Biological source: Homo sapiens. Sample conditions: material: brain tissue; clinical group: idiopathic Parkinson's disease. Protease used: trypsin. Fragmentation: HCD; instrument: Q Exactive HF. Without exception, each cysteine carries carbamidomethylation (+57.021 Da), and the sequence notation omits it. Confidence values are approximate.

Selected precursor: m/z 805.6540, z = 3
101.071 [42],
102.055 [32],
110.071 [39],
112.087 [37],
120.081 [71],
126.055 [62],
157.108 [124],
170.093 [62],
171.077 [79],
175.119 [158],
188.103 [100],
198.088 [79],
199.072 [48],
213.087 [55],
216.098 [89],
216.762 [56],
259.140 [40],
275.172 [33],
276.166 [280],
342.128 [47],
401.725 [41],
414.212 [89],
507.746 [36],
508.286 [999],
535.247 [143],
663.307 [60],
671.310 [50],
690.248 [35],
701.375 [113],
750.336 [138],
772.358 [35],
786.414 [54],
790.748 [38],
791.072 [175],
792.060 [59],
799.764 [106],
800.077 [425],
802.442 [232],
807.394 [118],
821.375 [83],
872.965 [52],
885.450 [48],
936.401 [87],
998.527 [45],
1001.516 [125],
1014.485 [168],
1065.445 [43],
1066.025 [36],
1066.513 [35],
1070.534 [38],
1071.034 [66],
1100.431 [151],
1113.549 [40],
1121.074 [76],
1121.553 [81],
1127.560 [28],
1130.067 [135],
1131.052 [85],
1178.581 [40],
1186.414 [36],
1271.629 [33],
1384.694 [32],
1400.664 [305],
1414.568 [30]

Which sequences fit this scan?
QSPDEFCHSDFEDASQGSDTR
ID confidence: near certain, 99%

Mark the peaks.
101.071	a1
102.055	immonium E
110.071	immonium H
112.087	immonium R-NH3
120.081	immonium F
157.108	y1-H2O
175.119	y1
188.103	a2
198.088	b2-H2O
199.072	b2-NH3
216.098	b2
259.140	y2-NH3
276.166	y2
342.128	int PDE
535.247	y5
663.307	y6
750.336	y7
821.375	y8
936.401	y9
1065.445	y10
1100.431	y19 2+
1186.414	b10-NH3
1414.568	y13

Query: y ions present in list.
y1, y2, y5, y6, y7, y8, y9, y10, y13 and y19.

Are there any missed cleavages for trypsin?
It has none.

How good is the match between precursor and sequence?
The calculated m/z comes out at 805.6524, for an error of +2.0 ppm.

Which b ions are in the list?
b2.